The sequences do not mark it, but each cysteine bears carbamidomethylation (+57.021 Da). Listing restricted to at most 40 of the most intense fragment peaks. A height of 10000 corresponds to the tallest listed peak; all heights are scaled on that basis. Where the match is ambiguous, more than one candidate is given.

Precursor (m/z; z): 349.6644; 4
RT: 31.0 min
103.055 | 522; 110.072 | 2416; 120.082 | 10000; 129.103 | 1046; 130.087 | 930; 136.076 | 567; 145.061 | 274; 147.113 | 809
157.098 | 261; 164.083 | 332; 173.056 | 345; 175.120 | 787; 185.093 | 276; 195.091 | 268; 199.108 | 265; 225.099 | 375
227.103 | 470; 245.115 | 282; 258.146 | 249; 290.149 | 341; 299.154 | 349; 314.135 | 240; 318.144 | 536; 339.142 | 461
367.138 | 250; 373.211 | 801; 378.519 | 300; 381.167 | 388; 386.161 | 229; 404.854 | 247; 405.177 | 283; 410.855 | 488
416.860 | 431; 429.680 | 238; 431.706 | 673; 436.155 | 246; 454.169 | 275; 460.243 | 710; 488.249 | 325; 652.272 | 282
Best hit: FN[+0.9840]GGHSPTHSPEK (0.99)
Modifications: deamidation on N2; Theoretical neutral mass: 1394.6215 Da; Precursor mass error: +5.0 ppm; Share of listed intensity explained: 77%; Cleavages seen: 6 of 12; Taxon: Homo sapiens; Precursor neutral mass: 1394.628 Da; Residues the ladder does not order: G3-T8, P11-E12
Ion assignments:
103.055 | 522 (unknown); 110.072 | 2416 (imm. H); 120.082 | 10000 (imm. F); 129.103 | 1046 (y(1)-H2O); 130.087 | 930 (y(1)-NH3); 136.076 | 567 (unknown); 145.061 | 274 (int N[+0.9840]G-CO); 147.113 | 809 (y(1))
157.098 | 261 (int SP-CO); 164.083 | 332 (unknown); 173.056 | 345 (int N[+0.9840]G); 175.120 | 787 (unknown); 185.093 | 276 (int SP); 195.091 | 268 (int GH); 199.108 | 265 (int PT); 225.099 | 375 (int HS)
227.103 | 470 (int PE); 245.115 | 282 (unknown); 258.146 | 249 (y(2)-H2O); 290.149 | 341 (y(5)-H2O(2+)); 299.154 | 349 (y(5)(2+)); 314.135 | 240 (int SPE); 318.144 | 536 (unknown); 339.142 | 461 (int GGHS)
367.138 | 250 (int N[+0.9840]GGH); 373.211 | 801 (y(3)); 378.519 | 300 (y(11)(3+)); 381.167 | 388 (unknown); 386.161 | 229 (unknown); 404.854 | 247 (unknown); 405.177 | 283 (unknown); 410.855 | 488 (unknown)
416.860 | 431 (y(12)(3+)); 429.680 | 238 (unknown); 431.706 | 673 (unknown); 436.155 | 246 (unknown); 454.169 | 275 (unknown); 460.243 | 710 (y(4)); 488.249 | 325 (unknown); 652.272 | 282 (unknown)

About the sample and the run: Source organism: Homo sapiens. Experimental condition: material: colorectal tissue, microdissected cells (FFPE); clinical group: cancer. The protease here was trypsin. Fragmentation used: HCD.